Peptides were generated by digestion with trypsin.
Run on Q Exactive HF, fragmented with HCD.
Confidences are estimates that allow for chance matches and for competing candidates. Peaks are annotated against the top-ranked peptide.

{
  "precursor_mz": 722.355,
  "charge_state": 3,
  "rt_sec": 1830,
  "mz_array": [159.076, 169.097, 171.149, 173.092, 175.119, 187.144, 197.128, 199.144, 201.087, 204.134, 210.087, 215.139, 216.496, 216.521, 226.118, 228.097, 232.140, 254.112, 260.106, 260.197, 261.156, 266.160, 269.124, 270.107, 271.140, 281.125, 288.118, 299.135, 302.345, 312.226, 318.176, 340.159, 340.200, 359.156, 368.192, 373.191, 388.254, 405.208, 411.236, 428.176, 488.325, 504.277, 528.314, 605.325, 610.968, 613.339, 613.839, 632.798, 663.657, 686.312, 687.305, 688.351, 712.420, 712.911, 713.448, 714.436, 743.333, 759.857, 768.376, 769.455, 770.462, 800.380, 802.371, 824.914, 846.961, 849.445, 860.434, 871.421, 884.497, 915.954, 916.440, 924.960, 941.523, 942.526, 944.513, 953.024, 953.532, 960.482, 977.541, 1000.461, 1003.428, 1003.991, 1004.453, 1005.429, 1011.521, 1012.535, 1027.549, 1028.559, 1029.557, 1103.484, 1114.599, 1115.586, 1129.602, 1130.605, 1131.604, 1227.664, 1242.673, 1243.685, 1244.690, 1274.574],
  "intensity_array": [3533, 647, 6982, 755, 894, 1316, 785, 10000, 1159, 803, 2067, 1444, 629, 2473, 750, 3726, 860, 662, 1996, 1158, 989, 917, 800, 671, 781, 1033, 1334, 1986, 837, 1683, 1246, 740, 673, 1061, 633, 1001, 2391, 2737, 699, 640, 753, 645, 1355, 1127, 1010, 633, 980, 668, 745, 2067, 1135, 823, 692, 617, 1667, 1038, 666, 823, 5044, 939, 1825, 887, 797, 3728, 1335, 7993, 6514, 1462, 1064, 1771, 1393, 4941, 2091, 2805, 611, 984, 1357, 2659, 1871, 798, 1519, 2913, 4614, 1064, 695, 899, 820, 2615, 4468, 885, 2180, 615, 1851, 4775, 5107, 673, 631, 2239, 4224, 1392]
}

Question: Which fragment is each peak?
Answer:
mz,ion
849.445,y9
860.434,y16^2
768.376,y14^2
924.960,y17^2
824.914,y15^2
228.097,b3-H2O
159.076,b2
1003.991,y19^2
405.208,y5
960.482,y18^2
1114.599,y11
299.135,b4-H2O
977.541,y10
915.954,y17-H2O^2
916.440,y17-NH3^2
288.118,internal SAE
318.176,y4
605.325,y7
359.156,internal SAEA
261.156,y3
759.857,y14-NH3^2
204.134,y2
270.107,internal SAE-H2O
504.277,y6
428.176,b5-H2O

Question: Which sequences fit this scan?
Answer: GTSAEAIC[+57.0215]NFHKPFTVSGGGK [firm]

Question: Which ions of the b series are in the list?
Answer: b2.

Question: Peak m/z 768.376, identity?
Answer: At m/z 768.376 the ion is y14^2, which denotes the last 14 residues (CNFHKPFTVSGGGK), charge 2+.